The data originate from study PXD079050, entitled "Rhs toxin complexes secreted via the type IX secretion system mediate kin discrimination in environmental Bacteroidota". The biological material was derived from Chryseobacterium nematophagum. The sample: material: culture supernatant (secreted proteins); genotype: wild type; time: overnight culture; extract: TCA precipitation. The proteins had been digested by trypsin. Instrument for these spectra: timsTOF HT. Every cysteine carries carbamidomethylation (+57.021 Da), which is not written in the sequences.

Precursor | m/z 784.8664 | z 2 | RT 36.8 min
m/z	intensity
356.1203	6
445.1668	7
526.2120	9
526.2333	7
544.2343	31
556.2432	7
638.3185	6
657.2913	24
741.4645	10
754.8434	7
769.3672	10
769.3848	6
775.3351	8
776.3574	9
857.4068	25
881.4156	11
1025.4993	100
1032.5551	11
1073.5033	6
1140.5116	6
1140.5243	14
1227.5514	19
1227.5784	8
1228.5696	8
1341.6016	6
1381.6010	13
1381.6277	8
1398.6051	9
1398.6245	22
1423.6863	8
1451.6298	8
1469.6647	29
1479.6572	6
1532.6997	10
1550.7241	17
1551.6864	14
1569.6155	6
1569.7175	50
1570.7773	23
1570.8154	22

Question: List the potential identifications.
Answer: VAGNSDPASITDYMK
Confidence in the match: 99%

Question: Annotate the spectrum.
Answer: 556.24 y_4 | 657.29 y_5 +T | 857.41 y_7 +SI | 1025.50 y_9 +PA | 1140.52 y_10 +D | 1227.55 y_11 +S | 1341.60 y_12 +N | 1398.62 y_13 +G | 1469.66 y_14 +A | 544.23 b_6 | 1381.60 y_13-NH3 | 1451.63 y_14-H2O | 776.36 prec-NH3++

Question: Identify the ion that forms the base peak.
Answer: The peak at m/z 1025.4993 is assigned to y_9, which represents the last 9 residues (PASITDYMK), charge 1+.

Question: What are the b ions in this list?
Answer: b6.

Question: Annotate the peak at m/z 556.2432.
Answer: Identity of m/z 556.2432: y_4 - the last 4 residues (DYMK), charge 1+.

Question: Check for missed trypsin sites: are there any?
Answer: It has none.